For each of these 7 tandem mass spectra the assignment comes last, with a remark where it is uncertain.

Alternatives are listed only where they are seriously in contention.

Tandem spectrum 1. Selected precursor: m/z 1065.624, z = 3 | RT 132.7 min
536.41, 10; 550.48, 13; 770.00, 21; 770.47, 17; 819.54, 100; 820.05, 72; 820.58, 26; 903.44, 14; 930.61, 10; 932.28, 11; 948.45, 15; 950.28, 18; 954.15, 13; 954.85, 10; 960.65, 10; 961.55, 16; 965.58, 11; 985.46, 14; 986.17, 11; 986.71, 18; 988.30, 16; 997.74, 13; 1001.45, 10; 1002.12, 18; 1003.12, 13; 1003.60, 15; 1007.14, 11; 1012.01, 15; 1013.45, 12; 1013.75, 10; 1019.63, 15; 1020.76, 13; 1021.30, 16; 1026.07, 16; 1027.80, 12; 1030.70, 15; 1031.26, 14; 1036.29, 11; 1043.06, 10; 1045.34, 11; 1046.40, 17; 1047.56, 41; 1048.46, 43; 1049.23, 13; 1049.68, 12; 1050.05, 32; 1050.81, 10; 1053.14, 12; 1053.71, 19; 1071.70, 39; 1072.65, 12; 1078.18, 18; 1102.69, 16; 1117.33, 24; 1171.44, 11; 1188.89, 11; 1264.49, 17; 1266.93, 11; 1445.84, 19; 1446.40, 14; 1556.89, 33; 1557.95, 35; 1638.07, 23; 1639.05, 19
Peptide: [iTRAQ8plex]-GVAGALRPLLQSAVPATSEPPVLDVK[iTRAQ8plex] isolated at M+1 (weak)
Matched peaks:
y7^2+	536.41
y2	550.48
b13^2+	770.00
b14^2+	819.54
b16^2+	903.44
b17^2+	954.15
b18^2+	997.74
b19-18^2+	1053.14
y7	1071.70
y7 isotope	1072.65
y12	1556.89
y12 isotope	1557.95
b14	1638.07
b14 isotope	1639.05

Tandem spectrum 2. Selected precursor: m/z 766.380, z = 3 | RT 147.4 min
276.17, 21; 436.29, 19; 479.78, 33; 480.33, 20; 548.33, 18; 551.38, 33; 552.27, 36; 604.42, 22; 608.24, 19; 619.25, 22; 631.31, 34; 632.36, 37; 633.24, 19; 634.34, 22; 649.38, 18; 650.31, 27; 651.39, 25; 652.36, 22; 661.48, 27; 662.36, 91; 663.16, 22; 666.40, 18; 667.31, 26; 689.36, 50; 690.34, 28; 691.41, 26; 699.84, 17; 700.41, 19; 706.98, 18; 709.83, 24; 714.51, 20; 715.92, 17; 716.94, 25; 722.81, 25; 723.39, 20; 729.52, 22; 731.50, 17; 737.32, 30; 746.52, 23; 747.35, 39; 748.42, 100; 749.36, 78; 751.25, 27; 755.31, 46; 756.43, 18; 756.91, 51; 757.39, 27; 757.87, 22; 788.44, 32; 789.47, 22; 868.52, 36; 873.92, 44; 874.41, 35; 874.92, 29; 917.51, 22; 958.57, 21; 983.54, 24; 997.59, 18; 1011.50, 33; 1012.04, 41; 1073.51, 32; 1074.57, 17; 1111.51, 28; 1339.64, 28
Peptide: [iTRAQ8plex]-MN[Deamidated]GFIDQIDGIVHFETR (very strong)
Protein's organism: Rattus norvegicus
Matched peaks:
y2	276.17
b1	436.29
y8^2+	479.78
b2	551.38
y4	552.27
b3	608.24
b9-18^2+	661.48
y5	689.36
y5 isotope	690.34
b4-18	737.32
b11-18^2+	746.52
b4	755.31
b4 isotope	756.43
y6	788.44
b5	868.52
y15^2+	874.41
y8	958.57
b6	983.54
b15^2+	1011.50
y9	1073.51
y9 isotope	1074.57
b7	1111.51
b9	1339.64

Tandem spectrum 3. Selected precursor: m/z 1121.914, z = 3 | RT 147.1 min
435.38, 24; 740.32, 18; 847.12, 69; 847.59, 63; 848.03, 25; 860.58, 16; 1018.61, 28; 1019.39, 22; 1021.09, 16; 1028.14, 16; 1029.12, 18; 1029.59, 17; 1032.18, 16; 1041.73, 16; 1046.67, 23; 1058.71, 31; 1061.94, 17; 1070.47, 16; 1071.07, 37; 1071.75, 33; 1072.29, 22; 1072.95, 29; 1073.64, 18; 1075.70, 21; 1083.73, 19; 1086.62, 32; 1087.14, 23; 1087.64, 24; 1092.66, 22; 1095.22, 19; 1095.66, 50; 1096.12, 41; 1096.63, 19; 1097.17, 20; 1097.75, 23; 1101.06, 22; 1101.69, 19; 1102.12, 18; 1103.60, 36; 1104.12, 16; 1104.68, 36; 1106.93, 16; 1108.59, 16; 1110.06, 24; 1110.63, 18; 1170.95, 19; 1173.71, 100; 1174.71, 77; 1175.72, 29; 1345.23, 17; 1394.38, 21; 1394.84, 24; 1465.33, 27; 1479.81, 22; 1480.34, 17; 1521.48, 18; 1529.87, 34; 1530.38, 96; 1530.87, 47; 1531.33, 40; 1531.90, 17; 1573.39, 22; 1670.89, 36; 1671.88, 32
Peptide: [iTRAQ8plex]-TGIVNAWTASSYDSK[iTRAQ8plex]PWIQ[Deamidated]VDFLR (very weak); alternatively [iTRAQ8plex]-TGIVNAWTASSYDSK[iTRAQ8plex]PWIQVDFLR isolated at M+1 (very weak); alternatively [iTRAQ8plex]-TGIVN[Deamidated]AWTASSYDSK[iTRAQ8plex]PWIQVDFLR (very weak)
Matched peaks for the first candidate:
y3 or a2	435.38
y11^2+	847.59
b6	860.58
a7	1018.61
y14-18^2+	1021.09
b7-17	1029.59
b7	1046.67
y15^2+	1073.64
b15-18^2+	1086.62
b15^2+	1095.66
y20^2+	1345.23
y21^2+	1394.84
b21^2+	1465.33
y23^2+	1479.81
b22-18^2+	1529.87
b13	1670.89
b13 isotope	1671.88

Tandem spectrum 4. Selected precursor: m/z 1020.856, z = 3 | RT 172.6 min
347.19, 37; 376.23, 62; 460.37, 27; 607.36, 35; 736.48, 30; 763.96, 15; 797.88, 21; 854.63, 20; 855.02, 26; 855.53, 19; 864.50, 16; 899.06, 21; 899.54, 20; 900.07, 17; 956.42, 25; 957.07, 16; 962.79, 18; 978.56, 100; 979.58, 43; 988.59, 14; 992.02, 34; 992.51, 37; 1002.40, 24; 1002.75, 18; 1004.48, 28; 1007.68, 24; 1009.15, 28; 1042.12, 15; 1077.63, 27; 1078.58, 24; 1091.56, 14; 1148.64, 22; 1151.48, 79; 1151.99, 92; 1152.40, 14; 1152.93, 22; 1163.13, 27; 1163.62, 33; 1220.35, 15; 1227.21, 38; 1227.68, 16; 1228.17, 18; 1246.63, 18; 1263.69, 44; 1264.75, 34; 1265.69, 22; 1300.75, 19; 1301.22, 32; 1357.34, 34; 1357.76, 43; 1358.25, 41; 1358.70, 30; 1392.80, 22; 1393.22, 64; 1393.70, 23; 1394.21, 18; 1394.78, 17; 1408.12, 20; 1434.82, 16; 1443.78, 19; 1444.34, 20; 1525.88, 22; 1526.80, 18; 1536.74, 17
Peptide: none found

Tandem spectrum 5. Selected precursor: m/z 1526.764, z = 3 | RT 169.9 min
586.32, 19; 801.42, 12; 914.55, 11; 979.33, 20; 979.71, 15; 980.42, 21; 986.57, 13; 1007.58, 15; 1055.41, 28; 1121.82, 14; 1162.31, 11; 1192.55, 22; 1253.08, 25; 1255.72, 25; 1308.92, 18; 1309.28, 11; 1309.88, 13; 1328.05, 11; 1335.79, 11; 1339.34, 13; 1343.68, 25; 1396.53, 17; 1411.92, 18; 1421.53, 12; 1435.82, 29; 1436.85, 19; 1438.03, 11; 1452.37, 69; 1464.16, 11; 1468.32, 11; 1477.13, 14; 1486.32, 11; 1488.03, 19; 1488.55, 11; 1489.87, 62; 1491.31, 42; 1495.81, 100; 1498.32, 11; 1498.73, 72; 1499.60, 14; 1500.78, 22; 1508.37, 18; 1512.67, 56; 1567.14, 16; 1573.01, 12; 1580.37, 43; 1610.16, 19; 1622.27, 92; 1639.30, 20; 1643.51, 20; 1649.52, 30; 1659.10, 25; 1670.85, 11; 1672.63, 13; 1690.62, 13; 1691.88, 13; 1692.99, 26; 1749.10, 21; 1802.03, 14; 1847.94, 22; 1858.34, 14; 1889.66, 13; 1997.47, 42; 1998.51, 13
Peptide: [iTRAQ8plex]-QGQIIYNWQGAQSTQDEVAASAILTAQLDEELGGTPVQSR isolated at M+1 (very weak); alternatively [iTRAQ8plex]-QGQIIYNWQGAQSTQDEVAASAILTAQ[Deamidated]LDEELGGTPVQSR (very weak); alternatively [iTRAQ8plex]-QGQIIYNWQGAQSTQ[Deamidated]DEVAASAILTAQLDEELGGTPVQSR (very weak); alternatively [iTRAQ8plex]-QGQIIYNWQGAQ[Deamidated]STQDEVAASAILTAQLDEELGGTPVQSR (very weak)
Either deamidation, or the instrument picked a heavier isotope.
Matched peaks for the first candidate:
y5	586.32
y8	801.42
y9	914.55
b6	1007.58
b7	1121.82
b9	1435.82
b9 isotope	1436.85
b25^2+	1489.87
y29-18^2+	1498.73
b27-18^2+	1580.37
b12	1691.88

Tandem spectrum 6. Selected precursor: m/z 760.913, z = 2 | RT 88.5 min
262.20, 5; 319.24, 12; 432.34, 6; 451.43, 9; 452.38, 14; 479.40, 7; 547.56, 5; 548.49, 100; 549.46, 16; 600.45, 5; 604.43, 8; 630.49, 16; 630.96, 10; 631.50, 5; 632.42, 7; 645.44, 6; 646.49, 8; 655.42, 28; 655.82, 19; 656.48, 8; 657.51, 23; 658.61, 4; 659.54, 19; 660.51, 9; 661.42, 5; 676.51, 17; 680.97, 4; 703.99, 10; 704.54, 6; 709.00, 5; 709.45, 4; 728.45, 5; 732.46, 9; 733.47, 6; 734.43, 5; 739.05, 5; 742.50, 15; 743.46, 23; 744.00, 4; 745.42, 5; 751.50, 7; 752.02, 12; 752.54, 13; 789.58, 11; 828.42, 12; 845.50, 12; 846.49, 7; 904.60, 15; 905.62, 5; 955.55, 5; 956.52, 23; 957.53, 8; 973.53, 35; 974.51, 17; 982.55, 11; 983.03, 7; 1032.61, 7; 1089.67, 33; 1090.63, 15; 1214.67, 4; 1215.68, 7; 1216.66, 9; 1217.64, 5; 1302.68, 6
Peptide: NFGIGQDIQPK[iTRAQ8plex] (very strong)
Matched peaks:
b2	262.20
b3	319.24
b4	432.34
y1	451.43
y2	548.49
y2 isotope	549.46
b6-17	600.45
y9^2+	630.49
y3-17	659.54
y3-17 isotope	660.51
y3	676.51
y10^2+	703.99
b7	732.46
parent-18^2+	752.02
y4	789.58
b8-17	828.42
b8	845.50
b8 isotope	846.49
y5	904.60
y5 isotope	905.62
b9-18	955.55
b9-17	956.52
b9-17 isotope	957.53
b9	973.53
b9 isotope	974.51
y6	1032.61
y7	1089.67
y7 isotope	1090.63

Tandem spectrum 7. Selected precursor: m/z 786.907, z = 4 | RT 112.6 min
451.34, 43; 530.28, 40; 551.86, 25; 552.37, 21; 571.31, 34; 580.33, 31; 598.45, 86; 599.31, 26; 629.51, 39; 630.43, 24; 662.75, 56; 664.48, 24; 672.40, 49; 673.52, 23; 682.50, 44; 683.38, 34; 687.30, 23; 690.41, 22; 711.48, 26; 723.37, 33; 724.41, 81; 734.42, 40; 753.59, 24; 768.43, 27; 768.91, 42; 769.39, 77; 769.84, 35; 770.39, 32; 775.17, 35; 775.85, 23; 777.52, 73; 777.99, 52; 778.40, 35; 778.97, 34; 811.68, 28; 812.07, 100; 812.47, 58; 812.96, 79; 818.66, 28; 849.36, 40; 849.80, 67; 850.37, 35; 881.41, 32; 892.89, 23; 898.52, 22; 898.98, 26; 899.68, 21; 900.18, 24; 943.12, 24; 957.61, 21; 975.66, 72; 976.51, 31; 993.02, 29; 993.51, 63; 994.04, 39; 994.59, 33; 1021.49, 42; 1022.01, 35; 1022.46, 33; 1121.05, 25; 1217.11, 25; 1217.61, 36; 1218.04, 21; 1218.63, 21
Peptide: [iTRAQ8plex]-LASGGPVDTGPEYQQEVDRELFK[iTRAQ8plex] isolated at M+1 (weak); alternatively [iTRAQ8plex]-LASGGPVDTGPEYQ[Deamidated]QEVDRELFK[iTRAQ8plex] (very weak); alternatively [iTRAQ8plex]-LASGGPVDTGPEYQQ[Deamidated]EVDRELFK[iTRAQ8plex] (very weak)
Protein's organism: Rattus norvegicus
Matched peaks for the first candidate:
y1	451.34
y2-18 or b10^2+	580.33
y2	598.45
y2 isotope	599.31
b5	690.41
y3	711.48
y16^3+	753.59
b13^2+	775.17
y13^2+	993.51
y14^2+	1021.49
b20^2+	1217.11

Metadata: The biological material was derived from Rattus norvegicus. Sample details: strain: Sprague Dawley; material: primary neonatal cardiomyocytes; treatment: anti-Flag immunoprecipitation; medium: DMEM/F12 with 10% fetal bovine serum; mixed conditions: 3 Flag-MEF2A transfected and 3 non-transfected control IPs. The peptides result from digestion with trypsin. Data were collected with CID fragmentation on Orbitrap Fusion. Fragment m/z values are accurate only to about 0.5.